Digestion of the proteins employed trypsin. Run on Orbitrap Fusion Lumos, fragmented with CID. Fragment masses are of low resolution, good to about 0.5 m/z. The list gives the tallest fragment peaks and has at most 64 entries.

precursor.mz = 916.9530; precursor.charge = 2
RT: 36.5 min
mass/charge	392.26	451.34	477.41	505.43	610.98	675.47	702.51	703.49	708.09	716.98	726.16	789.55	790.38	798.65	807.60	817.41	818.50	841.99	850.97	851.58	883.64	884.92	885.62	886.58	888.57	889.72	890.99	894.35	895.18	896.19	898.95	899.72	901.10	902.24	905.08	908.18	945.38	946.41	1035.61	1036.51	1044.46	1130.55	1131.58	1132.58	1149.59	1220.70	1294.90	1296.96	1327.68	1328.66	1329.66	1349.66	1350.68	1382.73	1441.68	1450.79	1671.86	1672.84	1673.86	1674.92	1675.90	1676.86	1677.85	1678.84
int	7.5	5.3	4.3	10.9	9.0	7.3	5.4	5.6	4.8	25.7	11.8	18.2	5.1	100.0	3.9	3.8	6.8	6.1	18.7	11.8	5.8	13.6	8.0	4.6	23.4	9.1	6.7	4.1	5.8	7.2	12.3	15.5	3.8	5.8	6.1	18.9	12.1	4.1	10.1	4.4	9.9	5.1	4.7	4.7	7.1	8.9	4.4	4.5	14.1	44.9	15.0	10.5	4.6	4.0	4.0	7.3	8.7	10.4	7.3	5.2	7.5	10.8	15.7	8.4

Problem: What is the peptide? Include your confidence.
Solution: (+304.21)-EQNIVFNAETYSN
Est. probability: 99%

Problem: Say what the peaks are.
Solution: 789.55 b4, 790.38 b4 13C, 888.57 b5, 889.72 b5 13C, 908.18 parent-H2O 2+, 945.38 y8, 946.41 y8 13C, 1035.61 b6, 1036.51 b6 13C, 1044.46 y9, 1149.59 b7, 1220.70 b8, 1349.66 b9, 1350.68 b9 13C, 1382.73 y12-NH3, 1450.79 b10, 1672.84 a12

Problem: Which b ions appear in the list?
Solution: b4, b5, b6, b7, b8, b9 and b10.

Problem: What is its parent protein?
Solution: Leucine-rich PPR motif-containing protein, mitochondrial (LRPPRC, P42704), residues 1060 to 1072.

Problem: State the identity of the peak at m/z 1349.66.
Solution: Assignment for m/z 1349.66: b9, i.e. the first 9 residues (EQNIVFNAE), charge 1+.

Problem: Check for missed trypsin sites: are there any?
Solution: No missed cleavages.